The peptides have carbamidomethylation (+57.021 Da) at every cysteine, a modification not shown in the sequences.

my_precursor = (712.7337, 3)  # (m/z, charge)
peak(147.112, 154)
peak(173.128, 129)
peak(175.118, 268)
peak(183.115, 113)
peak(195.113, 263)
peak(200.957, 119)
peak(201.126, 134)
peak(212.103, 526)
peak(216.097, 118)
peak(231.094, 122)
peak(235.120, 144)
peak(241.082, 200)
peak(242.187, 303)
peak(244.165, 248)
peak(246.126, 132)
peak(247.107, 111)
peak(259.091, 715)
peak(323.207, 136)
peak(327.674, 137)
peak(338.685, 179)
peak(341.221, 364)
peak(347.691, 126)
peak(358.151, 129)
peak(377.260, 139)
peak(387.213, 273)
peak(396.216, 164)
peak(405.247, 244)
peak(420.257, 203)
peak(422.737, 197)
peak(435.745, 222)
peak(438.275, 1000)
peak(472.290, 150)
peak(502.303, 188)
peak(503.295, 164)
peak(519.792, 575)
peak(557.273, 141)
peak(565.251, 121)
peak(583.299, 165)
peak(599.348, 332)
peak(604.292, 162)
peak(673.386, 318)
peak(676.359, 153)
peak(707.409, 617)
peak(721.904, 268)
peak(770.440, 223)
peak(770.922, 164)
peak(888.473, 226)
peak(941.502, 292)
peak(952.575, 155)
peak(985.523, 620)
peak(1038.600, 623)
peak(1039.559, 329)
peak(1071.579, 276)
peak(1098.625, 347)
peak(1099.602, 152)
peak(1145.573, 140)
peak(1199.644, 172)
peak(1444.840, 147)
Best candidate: EEIKPPPPPLPPHPATPPPK [0.99]
Chemical formula: C102H158N24O26; Monoisotopic mass: 2135.1779 Da; Precursor mass error: +0.6 ppm; Protein's organism: Homo sapiens
What each peak is: y1 = 147.11, y2 = 244.17, y3 = 341.22, y4 = 438.28, y7 = 707.41, y8++ = 422.74, y9 = 941.50, y10++ = 519.79, y13++ = 673.39, y14++ = 721.90, y15++ = 770.44, b2 = 259.09, b6++ = 347.69, b7++ = 396.22, b8 = 888.47, b9 = 985.52, b10 = 1098.63, y3-H2O = 323.21, y4-H2O = 420.26, b2-H2O = 241.08, b6-H2O = 676.36, b6-H2O++ = 338.69, b7-H2O++ = 387.21, b8-H2O++ = 435.75, a2 = 231.09, internal PP = 195.11, internal PH = 235.12, internal IK = 242.19, internal PPPL = 405.25, internal PPPPL = 502.30

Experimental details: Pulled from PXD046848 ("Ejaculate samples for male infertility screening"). Sampled organism(s): Homo sapiens. Sample details: material: spermatozoa; clinical group: healthy normozoospermic fertile. Proteins were digested with trypsin. Analysis was carried out on Q Exactive HF.